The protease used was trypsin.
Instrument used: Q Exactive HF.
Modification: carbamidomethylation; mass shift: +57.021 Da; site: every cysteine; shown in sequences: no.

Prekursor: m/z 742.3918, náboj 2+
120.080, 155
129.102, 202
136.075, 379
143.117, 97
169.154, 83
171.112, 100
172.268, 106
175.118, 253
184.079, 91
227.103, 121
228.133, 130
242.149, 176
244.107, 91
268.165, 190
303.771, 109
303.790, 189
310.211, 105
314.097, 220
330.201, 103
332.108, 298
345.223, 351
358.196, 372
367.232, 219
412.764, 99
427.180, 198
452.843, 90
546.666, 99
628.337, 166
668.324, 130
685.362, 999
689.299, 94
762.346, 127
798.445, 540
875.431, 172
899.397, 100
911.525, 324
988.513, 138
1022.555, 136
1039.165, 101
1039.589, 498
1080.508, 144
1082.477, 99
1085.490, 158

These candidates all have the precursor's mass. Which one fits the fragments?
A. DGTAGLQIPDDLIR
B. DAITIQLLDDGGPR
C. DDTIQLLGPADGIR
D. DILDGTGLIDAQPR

C, peptide DDTIQLLGPADGIR. Per candidate, the matched b and y ions number 1 for A, 1 for B, 8 for C and 2 for D.

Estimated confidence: 99%
Peak annotations: y7 = 685.362 | y8 = 798.445 | y10 = 1039.589 | y3 = 345.223 | y9 = 911.525 | b3 = 332.108 | y1 = 175.118 | b3-H2O = 314.097 | b4-H2O = 427.180 | internal-LGP = 268.165 | internal-IQ = 242.149 | y6 = 628.337 | y10-NH3 = 1022.555 | b6-H2O = 668.324 | internal-LG = 171.112 | internal-LG-CO = 143.117